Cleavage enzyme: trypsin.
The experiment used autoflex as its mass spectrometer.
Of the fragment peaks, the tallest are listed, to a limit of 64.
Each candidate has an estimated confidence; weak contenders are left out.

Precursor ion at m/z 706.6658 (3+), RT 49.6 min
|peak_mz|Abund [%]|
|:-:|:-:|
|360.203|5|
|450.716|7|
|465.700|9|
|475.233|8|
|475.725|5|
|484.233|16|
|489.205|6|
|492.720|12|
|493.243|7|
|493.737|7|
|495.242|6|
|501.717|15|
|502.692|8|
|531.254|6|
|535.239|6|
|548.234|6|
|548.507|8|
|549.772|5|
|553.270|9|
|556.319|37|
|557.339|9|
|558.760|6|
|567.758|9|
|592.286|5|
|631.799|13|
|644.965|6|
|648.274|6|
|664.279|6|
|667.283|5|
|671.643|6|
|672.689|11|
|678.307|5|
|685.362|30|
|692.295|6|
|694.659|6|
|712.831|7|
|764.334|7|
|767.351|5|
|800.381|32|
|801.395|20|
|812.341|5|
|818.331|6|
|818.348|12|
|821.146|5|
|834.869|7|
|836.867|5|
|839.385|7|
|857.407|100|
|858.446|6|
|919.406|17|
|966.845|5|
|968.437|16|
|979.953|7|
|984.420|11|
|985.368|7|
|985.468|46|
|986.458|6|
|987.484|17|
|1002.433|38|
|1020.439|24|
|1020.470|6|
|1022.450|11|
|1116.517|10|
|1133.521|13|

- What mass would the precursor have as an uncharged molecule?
  M = (m/z − 1.00728) × 3 = 2116.976 Da.

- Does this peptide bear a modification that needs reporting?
  No modifications to list.

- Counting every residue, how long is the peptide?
  Residues: 19.

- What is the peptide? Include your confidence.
  SFSMHDLTTIQGDEPVGQR (prob. 99%)

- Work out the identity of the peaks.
  360.203 [y(3) +GQR], 556.319 [y(5) +PV], 685.362 [y(6) +E], 800.381 [y(7) +D], 857.407 [y(8) +G], 985.468 [y(9) +Q], 493.243 [y(9) 2+], 549.772 [y(10) 2+ +I], 818.348 [b(7)], 919.406 [b(8) +T], 1020.439 [b(9) +T], 1133.521 [b(10) +I], 839.385 [y(8)-H2O], 968.437 [y(9)-NH3], 484.233 [y(9)-H2O 2+], 1002.433 [b(9)-H2O], 501.717 [b(9)-H2O 2+]

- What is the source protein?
  Receptor expression-enhancing protein 3 (REEP3, Q6NUK4), residues 150 to 168.

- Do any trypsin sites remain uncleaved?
  Missed cleavages: none.